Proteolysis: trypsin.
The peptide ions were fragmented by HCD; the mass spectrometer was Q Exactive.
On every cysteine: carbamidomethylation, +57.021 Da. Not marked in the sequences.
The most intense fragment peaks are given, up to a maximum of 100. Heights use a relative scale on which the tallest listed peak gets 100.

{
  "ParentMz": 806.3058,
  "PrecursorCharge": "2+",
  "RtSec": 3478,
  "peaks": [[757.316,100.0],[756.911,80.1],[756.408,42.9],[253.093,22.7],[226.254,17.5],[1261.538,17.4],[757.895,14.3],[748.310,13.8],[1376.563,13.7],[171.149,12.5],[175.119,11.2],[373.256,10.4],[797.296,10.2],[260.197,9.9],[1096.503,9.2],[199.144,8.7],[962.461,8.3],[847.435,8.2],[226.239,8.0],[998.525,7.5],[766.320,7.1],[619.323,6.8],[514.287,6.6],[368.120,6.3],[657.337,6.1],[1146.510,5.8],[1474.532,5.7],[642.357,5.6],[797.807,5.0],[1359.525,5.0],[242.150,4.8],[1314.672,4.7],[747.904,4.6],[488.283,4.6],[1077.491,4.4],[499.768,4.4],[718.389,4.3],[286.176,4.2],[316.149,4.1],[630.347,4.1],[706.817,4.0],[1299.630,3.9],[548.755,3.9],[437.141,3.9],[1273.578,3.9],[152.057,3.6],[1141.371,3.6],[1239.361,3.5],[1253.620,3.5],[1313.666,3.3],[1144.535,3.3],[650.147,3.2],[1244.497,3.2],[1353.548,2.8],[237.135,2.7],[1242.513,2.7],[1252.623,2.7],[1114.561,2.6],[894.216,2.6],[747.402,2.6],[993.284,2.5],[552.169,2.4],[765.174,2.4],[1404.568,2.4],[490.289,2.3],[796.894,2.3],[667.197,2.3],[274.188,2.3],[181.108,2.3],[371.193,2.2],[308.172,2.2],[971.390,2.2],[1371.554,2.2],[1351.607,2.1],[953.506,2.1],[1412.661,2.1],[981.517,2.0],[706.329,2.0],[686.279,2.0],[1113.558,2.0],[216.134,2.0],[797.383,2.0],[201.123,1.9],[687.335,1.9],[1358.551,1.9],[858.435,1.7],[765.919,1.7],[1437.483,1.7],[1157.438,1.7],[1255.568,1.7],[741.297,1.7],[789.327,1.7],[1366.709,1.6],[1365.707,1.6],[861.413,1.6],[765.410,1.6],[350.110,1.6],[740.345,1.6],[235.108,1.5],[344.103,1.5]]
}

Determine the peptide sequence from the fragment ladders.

A precursor at m/z 806.3058 with charge 2+ means a neutral mass of 1610.597 Da.

Starting from water plus a proton (19.018), the y series reads from the C-terminus:
y1 175.119: +156.101 = R
y2 274.188: +99.069 = V
y3 373.256: +99.068 = V
y4 488.283: +115.027 = D
y5 619.323: +131.040 = M
y6 718.389: +99.066 = V
y7 847.435: +129.046 = E
y8 962.461: +115.026 = D
y9 1077.491: +115.030 = D
y10 1244.497: +167.006 = S(+79.97)
y11 1359.525: +115.028 = D
Delta mass, final y ion to intact peptide (MH+): 252.08 = a gap consistent with D + H

We read the b series from the N-terminus, starting from a proton (1.007):
b2 253.093: +252.086 = a gap consistent with D + H
b3 368.120: +115.027 = D
b? 650.147: +282.027 = unidentified residues
b? 765.174: +115.027 = D
b? 894.216: +129.042 = E
b? 993.284: +99.068 = V
b? 1239.361: +246.077 = a gap consistent with D + M
b? 1437.483: +198.122 = perhaps V + V
MH+ less water exceeds the last b ion by 156.11, corresponding to R

These steps get as far as [252.086 Da]DS[Phospho]DDEVMDVVR, leaving the gaps open.

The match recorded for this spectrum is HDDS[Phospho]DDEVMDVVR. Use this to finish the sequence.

- HD: calculated 252.086, observed 252.086
Calculated mass 1610.592 Da; observed 1610.597 Da.

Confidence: 99%
Interpreted peaks: 171.149 VV-CO internal; 175.119 y1+; 199.144 VV internal; 253.093 b2+; 274.188 y2+; 350.110 b3-H2O+; 368.120 b3+; 373.256 y3+; 437.141 b4-H3PO4+; 488.283 y4+; 552.169 b5-H3PO4+; 619.323 y5+; 650.147 b5+; 667.197 b6-H3PO4+; 718.389 y6+; 757.316 parent-H3PO4++; 765.174 b6+; 797.296 parent-H2O++; 847.435 y7+; 894.216 b7+; 962.461 y8+; 993.284 b8+; 1077.491 y9+; 1141.371 b10-H3PO4+; 1146.510 y10-H3PO4+; 1239.361 b10+; 1244.497 y10+; 1261.538 y11-H3PO4+; 1359.525 y11+; 1376.563 y12-H3PO4+; 1437.483 b12+; 1474.532 y12+